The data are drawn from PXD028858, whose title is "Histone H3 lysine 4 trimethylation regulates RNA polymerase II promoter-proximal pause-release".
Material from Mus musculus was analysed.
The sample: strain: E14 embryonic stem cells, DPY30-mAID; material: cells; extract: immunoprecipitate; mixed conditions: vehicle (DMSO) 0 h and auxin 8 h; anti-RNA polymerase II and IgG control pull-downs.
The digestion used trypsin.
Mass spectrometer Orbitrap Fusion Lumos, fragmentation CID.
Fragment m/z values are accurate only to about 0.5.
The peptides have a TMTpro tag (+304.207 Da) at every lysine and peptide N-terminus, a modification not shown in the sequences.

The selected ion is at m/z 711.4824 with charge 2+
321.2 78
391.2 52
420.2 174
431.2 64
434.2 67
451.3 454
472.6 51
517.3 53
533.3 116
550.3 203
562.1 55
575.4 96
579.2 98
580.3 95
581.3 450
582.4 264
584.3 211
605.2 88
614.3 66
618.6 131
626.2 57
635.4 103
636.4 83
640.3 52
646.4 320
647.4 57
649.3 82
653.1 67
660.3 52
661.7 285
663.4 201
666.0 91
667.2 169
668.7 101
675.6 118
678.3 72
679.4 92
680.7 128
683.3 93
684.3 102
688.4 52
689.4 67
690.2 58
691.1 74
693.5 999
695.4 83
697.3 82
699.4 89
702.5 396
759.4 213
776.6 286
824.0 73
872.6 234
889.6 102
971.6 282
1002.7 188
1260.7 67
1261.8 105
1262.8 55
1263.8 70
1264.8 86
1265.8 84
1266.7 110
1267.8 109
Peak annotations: 420.2 is b1, 434.2 is y1-17, 451.3 is y1, 533.3 is b2, 550.3 is y2, 646.4 is b3, 647.4 is b3 iso1, 663.4 is y3, 702.5 is precursor-18^2+, 759.4 is b4, 776.6 is y4, 872.6 is b5, 889.6 is y5, 971.6 is b6, 1002.7 is y6
Sequence: DLILLVK
Estimated probability: 99%
Modifications: only the fixed ones
Monoisotopic mass: 1420.9514 Da
Error: -0.8 ppm
Intensity explained: 36%
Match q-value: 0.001
From protein: 2'-5'-oligoadenylate synthase 2 (Oas2, E9Q9A9)
Residues: 236-242
Taxon: Mus musculus
Measured neutral mass: 1420.950 Da
Stretches of unproven order: none